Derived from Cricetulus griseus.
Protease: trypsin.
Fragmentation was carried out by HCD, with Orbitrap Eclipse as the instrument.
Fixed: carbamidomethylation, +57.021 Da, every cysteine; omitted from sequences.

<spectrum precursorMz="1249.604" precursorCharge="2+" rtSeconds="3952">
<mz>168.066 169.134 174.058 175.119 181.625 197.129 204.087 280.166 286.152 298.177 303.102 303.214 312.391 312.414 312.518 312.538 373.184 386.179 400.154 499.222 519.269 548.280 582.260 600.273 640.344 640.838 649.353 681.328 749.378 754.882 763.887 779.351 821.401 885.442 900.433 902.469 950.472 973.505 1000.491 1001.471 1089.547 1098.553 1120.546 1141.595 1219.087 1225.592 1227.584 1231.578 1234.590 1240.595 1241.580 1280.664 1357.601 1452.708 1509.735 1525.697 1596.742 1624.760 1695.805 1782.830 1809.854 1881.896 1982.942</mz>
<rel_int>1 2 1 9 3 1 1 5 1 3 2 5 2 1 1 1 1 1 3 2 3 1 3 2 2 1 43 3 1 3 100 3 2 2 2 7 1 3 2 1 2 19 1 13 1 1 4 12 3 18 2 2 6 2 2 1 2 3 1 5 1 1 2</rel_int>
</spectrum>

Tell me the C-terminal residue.
Arginine (R).

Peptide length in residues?
25 residues.

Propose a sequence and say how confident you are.
- [Acetyl]-MEPVTVSADGGDRPAAPSGLSASQR (0.99)

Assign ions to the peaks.
169.134 int(PV-CO)
174.058 b1
175.119 y1
197.129 int(PV)
280.166 int(PVT-H2O)
286.152 y2-NH3
298.177 int(PVT)
303.102 b2
373.184 y3-NH3
386.179 int(GGDR)
400.154 b3
499.222 b4
548.280 y5
582.260 b5-H2O
600.273 b5
640.344 y13-H2O++
640.838 y13-NH3++
649.353 y13++
681.328 b6-H2O
754.882 y16-H2O++
763.887 y16++
821.401 y17++
885.442 y9-NH3
900.433 y19++
902.469 y9
973.505 y10
1000.491 y21++
1089.547 y23-H2O++
1098.553 y23++
1141.595 y12
1240.595 p-H2O++
1280.664 y13-NH3
1357.601 b13
1452.708 y15-NH3
1509.735 y16-NH3
1525.697 b15
1596.742 b16
1624.760 y17-NH3
1695.805 y18-NH3
1782.830 y19-NH3
1881.896 y20-NH3
1982.942 y21-NH3

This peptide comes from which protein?
Probable ATP-dependent RNA helicase DDX46 (I79_003884, G3H160), residues 1 to 25; the same sequence is also encoded elsewhere (other genes: 2).